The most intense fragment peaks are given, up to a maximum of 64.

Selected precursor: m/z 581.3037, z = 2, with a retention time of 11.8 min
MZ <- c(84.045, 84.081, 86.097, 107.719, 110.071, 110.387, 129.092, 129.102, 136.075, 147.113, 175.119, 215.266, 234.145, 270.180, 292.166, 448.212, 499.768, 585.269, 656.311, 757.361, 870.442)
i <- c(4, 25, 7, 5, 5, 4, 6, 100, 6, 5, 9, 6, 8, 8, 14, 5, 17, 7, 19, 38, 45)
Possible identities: {"YKLTAHEGSR": 0.99}
Molecular formula: C50H80N16O16; Calculated monoisotopic mass: 1160.5938 Da; Mass error: -0.8 ppm; Intensity explained: 58%; Backbone bonds with an ion: 7 of 9; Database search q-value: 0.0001
Interpreted peaks: 84.045 -> imm E-H2O, 84.081 -> imm K-NH3, 86.097 -> imm L/I, 110.071 -> imm H, 136.075 -> imm Y, 175.119 -> y1, 292.166 -> b2, 448.212 -> y4, 499.768 -> y9^2, 585.269 -> y5, 656.311 -> y6, 757.361 -> y7, 870.442 -> y8

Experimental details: Sample origin: Nasonia vitripennis. enzyme=trypsin. Run on Q Exactive HF.